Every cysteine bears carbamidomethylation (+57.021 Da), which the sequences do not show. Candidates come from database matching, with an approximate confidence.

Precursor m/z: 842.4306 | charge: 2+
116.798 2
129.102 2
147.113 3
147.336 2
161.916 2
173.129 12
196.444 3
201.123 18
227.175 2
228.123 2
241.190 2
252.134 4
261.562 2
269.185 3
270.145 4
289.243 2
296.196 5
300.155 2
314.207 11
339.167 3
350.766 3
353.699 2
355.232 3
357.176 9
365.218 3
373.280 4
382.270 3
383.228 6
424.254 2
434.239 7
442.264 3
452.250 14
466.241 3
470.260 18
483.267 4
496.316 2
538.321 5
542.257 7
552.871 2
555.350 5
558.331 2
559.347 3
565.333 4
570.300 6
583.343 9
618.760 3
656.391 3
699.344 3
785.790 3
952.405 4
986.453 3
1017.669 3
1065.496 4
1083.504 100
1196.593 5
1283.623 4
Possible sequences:
#1 SILSSIPTGEESPGGPR	very strong
Modifications: none
Chemical formula: C71H118N20O27
Error: -0.5 ppm
Measured neutral mass: 1682.847 Da
Annotation:
173.129 → a(2)
201.123 → b(2)
227.175 → int IL
296.196 → b(3)-H2O
314.207 → b(3)
383.228 → b(4)-H2O
466.241 → y(5)-NH3
470.260 → b(5)-H2O
483.267 → y(5)
542.257 → y(11)++
570.300 → y(6)
583.343 → b(6)-H2O
699.344 → y(7)
986.453 → y(10)
1065.496 → y(11)-H2O
1083.504 → y(11)
1196.593 → y(12)
1283.623 → y(13)

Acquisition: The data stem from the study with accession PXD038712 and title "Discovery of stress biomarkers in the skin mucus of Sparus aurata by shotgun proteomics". The sample comes from Sparus aurata. Proteins were subjected to digestion with trypsin. The mass spectrometer used for acquisition was Q Exactive.